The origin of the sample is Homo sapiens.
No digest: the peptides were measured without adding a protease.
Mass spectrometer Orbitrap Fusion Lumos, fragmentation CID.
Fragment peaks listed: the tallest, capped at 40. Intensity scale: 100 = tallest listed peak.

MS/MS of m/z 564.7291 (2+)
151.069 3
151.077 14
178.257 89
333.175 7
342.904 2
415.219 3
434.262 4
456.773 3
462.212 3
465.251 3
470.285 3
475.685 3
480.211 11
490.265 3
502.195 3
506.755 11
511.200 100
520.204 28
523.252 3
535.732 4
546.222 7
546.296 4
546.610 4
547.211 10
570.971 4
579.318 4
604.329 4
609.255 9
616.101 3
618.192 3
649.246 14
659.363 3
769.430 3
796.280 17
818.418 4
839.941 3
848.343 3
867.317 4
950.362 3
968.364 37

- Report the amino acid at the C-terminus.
  Residue: alanine (A).

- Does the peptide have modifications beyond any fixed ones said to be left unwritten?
  Yes, the peptide has oxidation on M6.

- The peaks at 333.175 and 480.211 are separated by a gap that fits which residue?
  Here the gap is 147.036, a match for methionine (M) with oxidation with its residue mass of 147.035.

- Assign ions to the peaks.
  333.18 = y4, 480.21 = y5, 502.20 = b4-H2O, 520.20 = b4, 609.26 = y6, 649.25 = b5, 796.28 = b6, 848.34 = y8-H2O, 867.32 = b7, 950.36 = b8-H2O, 968.36 = b8

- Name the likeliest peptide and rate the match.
  DFEQEM(+15.99)ATAA
Match probability: 0.99

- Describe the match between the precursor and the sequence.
  The error is -0.4 ppm, given a calculated m/z of 564.7293.

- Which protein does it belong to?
  Actin, cytoplasmic 2 (ACTG1, P63261), residues 222 to 231 (not unique: other genes encoding it, 2).

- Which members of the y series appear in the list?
  y4, y5 and y6.

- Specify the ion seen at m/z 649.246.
  Identity of m/z 649.246: b5 - the first 5 residues (DFEQE), charge 1+.